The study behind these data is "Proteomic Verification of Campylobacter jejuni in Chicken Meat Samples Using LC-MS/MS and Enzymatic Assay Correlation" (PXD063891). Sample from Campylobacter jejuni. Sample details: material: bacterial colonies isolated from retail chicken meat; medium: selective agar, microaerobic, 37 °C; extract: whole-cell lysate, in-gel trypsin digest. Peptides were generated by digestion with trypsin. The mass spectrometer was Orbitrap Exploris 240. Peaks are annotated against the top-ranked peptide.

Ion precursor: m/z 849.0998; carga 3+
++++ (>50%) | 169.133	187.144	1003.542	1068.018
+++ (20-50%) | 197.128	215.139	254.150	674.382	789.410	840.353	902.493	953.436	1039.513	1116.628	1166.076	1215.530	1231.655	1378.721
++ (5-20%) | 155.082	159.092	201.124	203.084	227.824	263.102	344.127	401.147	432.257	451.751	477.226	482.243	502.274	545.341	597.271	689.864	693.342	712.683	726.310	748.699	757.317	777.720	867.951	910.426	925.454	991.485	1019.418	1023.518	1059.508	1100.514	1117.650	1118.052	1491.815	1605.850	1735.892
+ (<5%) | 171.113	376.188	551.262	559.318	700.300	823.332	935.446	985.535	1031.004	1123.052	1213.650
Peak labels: int(GP) = 155.082; a2+ = 187.144; b2-H2O+ = 197.128; b2+ = 215.139; int(PVG) = 254.150; int(FD) = 263.102; int(PMD) = 344.127; int(LFD) = 376.188; int(GPMD) = 401.147; y3+ = 432.257; y7++ = 451.751; int(PVGPM) = 482.243; y8++ = 502.274; y4+ = 545.341; int(PVGPMD) = 597.271; y5+ = 674.382; y11++ = 689.864; int(PMDENL) = 700.300; y20+++ = 777.720; y6+ = 789.410; y14++ = 867.951; y7+ = 902.493; y15++ = 925.454; y8-H2O+ = 985.535; y8+ = 1003.542; y17-NH3++ = 1031.004; y17++ = 1039.513; y18-NH3++ = 1059.508; y18++ = 1068.018; y9+ = 1116.628; y20++ = 1166.076; y10-H2O+ = 1213.650; y10+ = 1231.655; y11+ = 1378.721; y12+ = 1491.815; y13+ = 1605.850
Best match: TIPVGPMDENLFDLTLDEIREK (very high, 99%)
Modified residues: none
Precursor mass error: -0.2 ppm
Share of listed intensity explained: 70%
Neutral mass: 2544.278 Da
Residues the ladder does not order: T1-I2, P3-V4, P6-M7, R20-K22